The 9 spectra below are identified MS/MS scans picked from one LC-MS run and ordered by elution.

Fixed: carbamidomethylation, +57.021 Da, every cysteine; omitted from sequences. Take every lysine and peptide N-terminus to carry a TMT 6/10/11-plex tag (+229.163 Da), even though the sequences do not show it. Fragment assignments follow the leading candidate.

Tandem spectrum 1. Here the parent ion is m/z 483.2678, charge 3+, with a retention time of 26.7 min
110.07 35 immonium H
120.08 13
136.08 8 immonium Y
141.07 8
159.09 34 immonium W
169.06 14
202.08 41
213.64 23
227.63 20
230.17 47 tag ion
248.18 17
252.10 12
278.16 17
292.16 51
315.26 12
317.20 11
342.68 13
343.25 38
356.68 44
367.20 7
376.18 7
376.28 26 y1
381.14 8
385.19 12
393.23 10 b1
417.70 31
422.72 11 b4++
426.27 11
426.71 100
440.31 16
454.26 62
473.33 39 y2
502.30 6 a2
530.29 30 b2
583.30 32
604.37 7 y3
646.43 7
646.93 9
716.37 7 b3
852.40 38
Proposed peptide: YHWQMPK, confident, 99%
Precursor error: -2.2 ppm
Share of listed intensity explained: 28%
From protein: Trimeric intracellular cation channel family protein (EG352_18825, A0A1Z3W7Y7)
Protein positions: 194-200
Residues whose order the peaks leave open: none

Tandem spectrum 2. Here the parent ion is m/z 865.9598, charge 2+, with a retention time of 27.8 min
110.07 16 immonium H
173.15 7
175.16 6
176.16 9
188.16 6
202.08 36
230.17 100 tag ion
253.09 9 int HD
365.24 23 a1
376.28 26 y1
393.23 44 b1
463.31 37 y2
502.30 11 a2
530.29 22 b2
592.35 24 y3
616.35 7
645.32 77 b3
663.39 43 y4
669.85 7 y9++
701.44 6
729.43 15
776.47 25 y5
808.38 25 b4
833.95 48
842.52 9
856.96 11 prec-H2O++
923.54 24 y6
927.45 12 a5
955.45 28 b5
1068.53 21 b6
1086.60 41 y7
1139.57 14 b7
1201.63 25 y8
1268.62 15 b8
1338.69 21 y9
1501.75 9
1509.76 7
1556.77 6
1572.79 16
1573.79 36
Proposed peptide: YHDYFLAESK, confident, 99%
Precursor error: -1.8 ppm
Share of listed intensity explained: 76%
Residues whose order the peaks leave open: none

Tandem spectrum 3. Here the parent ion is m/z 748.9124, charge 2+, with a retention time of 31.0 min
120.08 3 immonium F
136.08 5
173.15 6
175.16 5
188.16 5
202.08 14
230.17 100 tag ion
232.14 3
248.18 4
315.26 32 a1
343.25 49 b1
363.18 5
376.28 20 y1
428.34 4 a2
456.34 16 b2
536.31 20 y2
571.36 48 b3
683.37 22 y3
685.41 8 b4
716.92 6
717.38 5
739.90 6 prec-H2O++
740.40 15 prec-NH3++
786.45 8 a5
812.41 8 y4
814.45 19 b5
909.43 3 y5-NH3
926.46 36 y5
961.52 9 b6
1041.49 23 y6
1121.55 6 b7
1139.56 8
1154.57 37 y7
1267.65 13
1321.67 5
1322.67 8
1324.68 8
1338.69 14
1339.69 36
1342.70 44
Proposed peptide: IIDNEFCK, confident, 99%
Precursor error: -0.5 ppm
Share of listed intensity explained: 72%
From protein: TIR domain-containing protein (SAMN05421785_101666, A0A1N7KQP3)
Protein positions: 107-114
Residues whose order the peaks leave open: none

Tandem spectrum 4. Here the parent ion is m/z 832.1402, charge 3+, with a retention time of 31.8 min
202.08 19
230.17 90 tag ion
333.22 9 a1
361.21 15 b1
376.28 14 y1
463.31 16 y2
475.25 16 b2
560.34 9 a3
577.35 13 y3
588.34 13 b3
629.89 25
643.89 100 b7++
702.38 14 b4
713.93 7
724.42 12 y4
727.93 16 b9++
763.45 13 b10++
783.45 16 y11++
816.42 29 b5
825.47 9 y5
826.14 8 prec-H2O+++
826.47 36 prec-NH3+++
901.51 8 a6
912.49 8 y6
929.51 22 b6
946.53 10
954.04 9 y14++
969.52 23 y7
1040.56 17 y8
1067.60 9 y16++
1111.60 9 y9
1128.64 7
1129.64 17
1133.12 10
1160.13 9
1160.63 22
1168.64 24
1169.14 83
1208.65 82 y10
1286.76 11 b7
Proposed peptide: MNLNNIKPAAGSTFNSK, confident, 99%
Precursor error: +0.2 ppm
Share of listed intensity explained: 73%
Residues whose order the peaks leave open: none

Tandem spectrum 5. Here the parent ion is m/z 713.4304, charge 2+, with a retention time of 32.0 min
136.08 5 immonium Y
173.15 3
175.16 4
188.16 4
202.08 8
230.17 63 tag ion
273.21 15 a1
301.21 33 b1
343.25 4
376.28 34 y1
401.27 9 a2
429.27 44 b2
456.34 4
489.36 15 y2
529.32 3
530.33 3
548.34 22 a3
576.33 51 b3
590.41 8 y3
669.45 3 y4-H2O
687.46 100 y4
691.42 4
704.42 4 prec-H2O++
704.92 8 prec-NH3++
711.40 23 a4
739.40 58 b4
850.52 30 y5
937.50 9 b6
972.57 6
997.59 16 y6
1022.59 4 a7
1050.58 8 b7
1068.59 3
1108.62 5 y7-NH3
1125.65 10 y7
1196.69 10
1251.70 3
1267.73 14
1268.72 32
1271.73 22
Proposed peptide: AQFYPTLK, confident, 99%
Precursor error: +2.0 ppm
Share of listed intensity explained: 82%
Residues whose order the peaks leave open: none

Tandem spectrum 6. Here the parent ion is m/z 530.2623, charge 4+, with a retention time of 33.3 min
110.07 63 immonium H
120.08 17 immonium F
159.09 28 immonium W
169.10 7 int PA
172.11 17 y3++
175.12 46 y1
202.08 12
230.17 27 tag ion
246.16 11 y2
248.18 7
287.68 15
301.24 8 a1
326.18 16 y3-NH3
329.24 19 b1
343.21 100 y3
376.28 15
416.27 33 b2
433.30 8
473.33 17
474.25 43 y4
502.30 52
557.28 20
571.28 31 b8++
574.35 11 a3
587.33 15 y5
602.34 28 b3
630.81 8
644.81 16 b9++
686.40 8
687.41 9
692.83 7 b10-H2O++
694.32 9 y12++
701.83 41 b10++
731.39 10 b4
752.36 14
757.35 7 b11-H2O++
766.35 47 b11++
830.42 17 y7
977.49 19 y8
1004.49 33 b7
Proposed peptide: VSWEGTDHFNELMPAR, confident, 99%
Precursor error: -0.1 ppm
Share of listed intensity explained: 80%
Residues whose order the peaks leave open: G5-D7

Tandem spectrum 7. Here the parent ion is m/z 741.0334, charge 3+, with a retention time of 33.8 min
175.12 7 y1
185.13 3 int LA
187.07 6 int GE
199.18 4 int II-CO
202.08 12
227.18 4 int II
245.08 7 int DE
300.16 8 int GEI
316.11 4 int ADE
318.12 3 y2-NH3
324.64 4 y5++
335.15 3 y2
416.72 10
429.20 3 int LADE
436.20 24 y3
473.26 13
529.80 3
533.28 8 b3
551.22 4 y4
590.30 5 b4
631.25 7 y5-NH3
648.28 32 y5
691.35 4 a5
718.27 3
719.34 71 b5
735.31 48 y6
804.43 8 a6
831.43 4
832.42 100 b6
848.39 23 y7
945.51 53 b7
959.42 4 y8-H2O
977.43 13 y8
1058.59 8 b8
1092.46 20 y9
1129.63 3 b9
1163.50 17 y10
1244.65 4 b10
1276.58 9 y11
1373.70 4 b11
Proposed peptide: TSDGEIILADEISPDTCR, confident, 99%
Precursor error: +0.0 ppm
Share of listed intensity explained: 92%
From protein: Phosphoribosylaminoimidazole-succinocarboxamide synthase (purC, A0A5R9PVF7)
Protein positions: 184-201
Residues whose order the peaks leave open: T1-D3

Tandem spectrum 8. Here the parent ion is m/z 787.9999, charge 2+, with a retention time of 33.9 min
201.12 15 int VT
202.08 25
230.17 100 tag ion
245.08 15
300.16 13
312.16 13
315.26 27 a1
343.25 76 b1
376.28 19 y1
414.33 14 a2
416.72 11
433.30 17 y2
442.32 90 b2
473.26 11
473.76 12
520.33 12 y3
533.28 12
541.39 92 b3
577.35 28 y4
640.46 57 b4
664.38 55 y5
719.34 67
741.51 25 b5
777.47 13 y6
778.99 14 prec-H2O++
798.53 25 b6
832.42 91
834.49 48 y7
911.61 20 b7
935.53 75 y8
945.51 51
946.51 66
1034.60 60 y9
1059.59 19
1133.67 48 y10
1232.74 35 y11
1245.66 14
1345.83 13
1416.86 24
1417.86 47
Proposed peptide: LVVVTGISGSGK, confident, 99%
Precursor error: +2.8 ppm
Share of listed intensity explained: 66%
Residues whose order the peaks leave open: none

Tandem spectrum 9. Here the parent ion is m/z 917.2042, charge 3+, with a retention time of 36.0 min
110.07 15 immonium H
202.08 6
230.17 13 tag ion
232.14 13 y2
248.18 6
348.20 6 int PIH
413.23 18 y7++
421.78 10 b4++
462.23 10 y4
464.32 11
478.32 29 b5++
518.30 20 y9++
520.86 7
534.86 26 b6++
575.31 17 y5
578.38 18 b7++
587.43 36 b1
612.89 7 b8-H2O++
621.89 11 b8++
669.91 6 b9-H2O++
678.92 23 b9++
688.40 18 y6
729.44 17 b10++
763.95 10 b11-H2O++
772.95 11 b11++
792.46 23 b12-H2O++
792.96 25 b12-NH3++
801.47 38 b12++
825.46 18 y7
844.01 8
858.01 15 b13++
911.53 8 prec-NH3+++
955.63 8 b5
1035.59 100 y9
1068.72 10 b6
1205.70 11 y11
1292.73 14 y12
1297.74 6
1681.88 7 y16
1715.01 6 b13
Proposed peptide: KPGTLISSNTSGIPIHLLTEGR, confident, 99%
Precursor error: +0.1 ppm
Share of listed intensity explained: 93%
Residues whose order the peaks leave open: P2-T4, P14-I15, T19-E20, G21-R22

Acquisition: The biological material was derived from Chryseobacterium sp. P567. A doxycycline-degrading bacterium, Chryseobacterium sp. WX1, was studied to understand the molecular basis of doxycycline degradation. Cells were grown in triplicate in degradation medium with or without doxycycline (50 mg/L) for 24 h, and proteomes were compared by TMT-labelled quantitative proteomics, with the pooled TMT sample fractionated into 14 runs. Cells lysed in 8 M urea/1% SDS with sonication, BCA quantified, reduced, alkylated, digested; peptides TMT-labelled, pooled, fractionated by high-pH C18 UPLC; fractions analysed on Orbitrap Exploris 480. Recorded for this sample: strain: WX1; material: cells; time: 24 h; medium: doxycycline degradation medium. Digestion was done with trypsin. The mass spectrometer used was Orbitrap Exploris 480, with HCD as the fragmentation method.